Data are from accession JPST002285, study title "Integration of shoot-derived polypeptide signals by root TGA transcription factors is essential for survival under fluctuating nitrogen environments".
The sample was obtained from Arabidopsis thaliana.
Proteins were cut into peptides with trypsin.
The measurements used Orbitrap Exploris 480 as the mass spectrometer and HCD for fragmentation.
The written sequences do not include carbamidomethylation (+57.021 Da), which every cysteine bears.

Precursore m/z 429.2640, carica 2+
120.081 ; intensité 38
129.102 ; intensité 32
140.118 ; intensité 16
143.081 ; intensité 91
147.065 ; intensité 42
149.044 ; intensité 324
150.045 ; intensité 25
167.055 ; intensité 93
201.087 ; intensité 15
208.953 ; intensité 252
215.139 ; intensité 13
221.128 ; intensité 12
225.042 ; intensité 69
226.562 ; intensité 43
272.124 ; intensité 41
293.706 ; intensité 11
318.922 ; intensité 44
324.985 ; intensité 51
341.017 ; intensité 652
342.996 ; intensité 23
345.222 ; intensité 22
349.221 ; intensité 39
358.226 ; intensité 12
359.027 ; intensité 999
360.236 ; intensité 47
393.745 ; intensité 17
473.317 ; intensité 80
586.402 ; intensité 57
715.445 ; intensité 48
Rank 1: AAEILGRK
Confidence in the match: 0.90
Theoretical neutral mass: 856.5131 Da; Mass error: +0.5 ppm; Backbone bonds with an ion: 5 of 7; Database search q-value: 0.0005
Annotated peaks:
129.102 → y1-H2O
143.081 → b2
272.124 → b3
293.706 → y5(2+)
349.221 → y6-H2O(2+)
358.226 → y6(2+)
360.236 → y3
393.745 → y7(2+)
473.317 → y4
586.402 → y5
715.445 → y6